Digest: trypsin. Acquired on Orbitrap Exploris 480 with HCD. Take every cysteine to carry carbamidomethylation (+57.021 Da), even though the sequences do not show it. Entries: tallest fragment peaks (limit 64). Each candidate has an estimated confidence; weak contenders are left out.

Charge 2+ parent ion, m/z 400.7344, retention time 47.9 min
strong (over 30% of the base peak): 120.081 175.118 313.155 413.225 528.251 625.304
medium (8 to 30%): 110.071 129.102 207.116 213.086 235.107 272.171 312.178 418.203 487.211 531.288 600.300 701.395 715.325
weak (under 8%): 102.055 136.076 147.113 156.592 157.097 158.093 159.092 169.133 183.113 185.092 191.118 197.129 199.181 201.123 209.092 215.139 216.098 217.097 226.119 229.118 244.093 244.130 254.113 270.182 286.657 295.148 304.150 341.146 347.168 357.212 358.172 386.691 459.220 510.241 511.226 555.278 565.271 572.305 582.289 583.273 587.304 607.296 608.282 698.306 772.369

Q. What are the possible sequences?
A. VGILAGDR
Posterior probability: 99%

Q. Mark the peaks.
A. 129.102 (a2), 157.097 (b2), 158.093 (y1-NH3), 175.118 (y1), 270.182 (b3), 347.168 (y3), 418.203 (y4), 531.288 (y5), 701.395 (y7)
Apparently also in the isolation window: IDKNEIDFPDTHR/4 at m/z 400.70, with 229.118 (b2), 312.178 (y2), 357.212 (b3), 413.225 (y3), 528.251 (y4), 600.300 (b5), 625.304 (y5), 772.369 (y6)